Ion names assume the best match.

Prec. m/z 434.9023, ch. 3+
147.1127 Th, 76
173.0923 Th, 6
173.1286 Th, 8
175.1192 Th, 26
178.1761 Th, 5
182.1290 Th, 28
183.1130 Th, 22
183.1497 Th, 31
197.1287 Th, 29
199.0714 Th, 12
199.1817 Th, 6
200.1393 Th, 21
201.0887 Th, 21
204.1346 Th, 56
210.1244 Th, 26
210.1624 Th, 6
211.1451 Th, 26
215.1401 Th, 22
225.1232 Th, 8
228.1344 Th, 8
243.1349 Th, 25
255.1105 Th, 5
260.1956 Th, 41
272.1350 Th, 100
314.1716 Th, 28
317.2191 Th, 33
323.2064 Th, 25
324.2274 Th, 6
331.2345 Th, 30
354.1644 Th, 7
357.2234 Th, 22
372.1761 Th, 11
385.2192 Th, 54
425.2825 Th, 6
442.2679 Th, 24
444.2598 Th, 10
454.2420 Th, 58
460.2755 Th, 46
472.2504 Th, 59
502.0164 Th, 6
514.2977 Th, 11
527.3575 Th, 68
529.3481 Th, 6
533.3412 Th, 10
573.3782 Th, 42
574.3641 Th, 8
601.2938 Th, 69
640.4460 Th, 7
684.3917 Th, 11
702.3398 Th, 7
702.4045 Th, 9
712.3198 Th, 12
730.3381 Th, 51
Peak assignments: y1 +K 147.1127, y2 +L 260.1956, y3 +A 331.2345, y4 +E 460.2755, y6 +EL 702.4045, b2 +RD 272.1350, b3 +L 385.2192, b4 +S 472.2504, b5 +E 601.2938, b6 +E 730.3381, y4-18 442.2679, y6-18 684.3917, b2-17 255.1105, b4-18 454.2420, b6-18 712.3198, a3 357.2234, a4 444.2598, a6 702.3398, int(EA-28) 173.0923, int(EA) 201.0887, int(EL-28) 215.1401, int(EL-18) 225.1232, int(EL) 243.1349, int(LEA) 314.1716, int(EEL-18) 354.1644, int(EEL) 372.1761
Interpretation: RDLSEELEALK [secure]
Modified residues: none
Calculated monoisotopic mass: 1301.6827 Da
Mass error: +1.8 ppm
Bond coverage: 9 of 10
Precursor neutral mass: 1301.685 Da

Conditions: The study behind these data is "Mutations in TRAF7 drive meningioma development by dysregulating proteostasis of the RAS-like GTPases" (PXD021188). Material from Homo sapiens was analysed. Sample details: material: primary meningeal cells; extract: tryptic digest, total proteome. Peptides were produced with trypsin as the protease. Instrument: Q Exactive HF.